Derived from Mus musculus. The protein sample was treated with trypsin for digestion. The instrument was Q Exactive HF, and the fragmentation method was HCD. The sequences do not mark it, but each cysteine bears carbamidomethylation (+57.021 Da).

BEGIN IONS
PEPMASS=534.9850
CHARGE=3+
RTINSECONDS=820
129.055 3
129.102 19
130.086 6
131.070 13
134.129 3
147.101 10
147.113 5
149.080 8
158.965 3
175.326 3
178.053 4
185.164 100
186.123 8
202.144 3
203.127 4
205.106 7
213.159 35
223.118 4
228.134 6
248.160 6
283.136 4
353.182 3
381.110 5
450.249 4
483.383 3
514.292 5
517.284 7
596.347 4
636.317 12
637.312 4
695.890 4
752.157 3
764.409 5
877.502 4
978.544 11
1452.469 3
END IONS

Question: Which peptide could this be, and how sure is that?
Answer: LVINGKTLKGETTTK [99%]

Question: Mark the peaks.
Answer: y1-H2O (129.10) | y1-NH3 (130.09) | y1 (147.11) | a2 (185.16) | int GK (186.12) | b2 (213.16) | int IN (228.13) | y2 (248.16) | y4 (450.25) | y6 (636.32) | y13(2+) (695.89) | y7 (764.41) | y8 (877.50) | y9 (978.54)

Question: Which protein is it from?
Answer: Immunoglobulin G-binding protein G (spg, P06654, Streptococcus sp.), residues 301 to 315.

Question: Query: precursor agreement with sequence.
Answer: Taking 534.9857 as the calculated m/z, the error equals -1.3 ppm.

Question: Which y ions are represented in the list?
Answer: y1, y2, y4, y6, y7, y8, y9 and y13.